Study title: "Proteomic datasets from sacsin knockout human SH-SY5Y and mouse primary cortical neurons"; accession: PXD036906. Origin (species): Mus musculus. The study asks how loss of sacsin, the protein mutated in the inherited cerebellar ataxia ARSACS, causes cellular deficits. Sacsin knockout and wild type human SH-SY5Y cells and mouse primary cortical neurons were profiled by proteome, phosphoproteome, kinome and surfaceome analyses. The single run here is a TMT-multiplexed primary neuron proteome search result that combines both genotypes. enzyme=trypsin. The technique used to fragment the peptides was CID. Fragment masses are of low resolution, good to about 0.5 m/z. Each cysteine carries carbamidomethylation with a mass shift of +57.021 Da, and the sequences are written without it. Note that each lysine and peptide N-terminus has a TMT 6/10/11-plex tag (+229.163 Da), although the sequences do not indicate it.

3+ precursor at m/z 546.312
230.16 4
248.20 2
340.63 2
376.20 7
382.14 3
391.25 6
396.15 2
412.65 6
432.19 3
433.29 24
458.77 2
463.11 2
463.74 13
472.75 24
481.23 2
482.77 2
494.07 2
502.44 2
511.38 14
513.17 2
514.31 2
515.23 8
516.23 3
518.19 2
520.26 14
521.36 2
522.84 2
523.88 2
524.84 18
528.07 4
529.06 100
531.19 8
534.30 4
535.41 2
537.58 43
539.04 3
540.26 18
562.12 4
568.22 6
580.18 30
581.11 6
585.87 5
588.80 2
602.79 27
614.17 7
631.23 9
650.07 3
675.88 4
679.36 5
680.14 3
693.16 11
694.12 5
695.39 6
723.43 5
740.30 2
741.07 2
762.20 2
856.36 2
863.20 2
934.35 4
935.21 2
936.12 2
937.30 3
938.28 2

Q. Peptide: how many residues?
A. Number of residues: 12.

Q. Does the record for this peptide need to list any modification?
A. No, there is none to report.

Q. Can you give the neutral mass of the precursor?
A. 1635.914 Da [(m/z − 1.00728) × 3].

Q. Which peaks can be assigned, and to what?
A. y1 (376.20); y2 (433.29); y3 (580.18); y4 (693.16); y5 (856.36); y7^2+ (515.23); y11^2+ (675.88); b6^2+ (340.63); b7^2+ (391.25); b8^2+ (472.75); b9^2+ (529.06); b10^2+ (602.79); b11^2+ (631.23); b8-H2O^2+ (463.74); b9-H2O^2+ (520.26); precursor-H2O^3+ (540.26); y3 isotope (581.11); y4 isotope (694.12)

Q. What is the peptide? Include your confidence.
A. GGHAGATYIFGK (99%)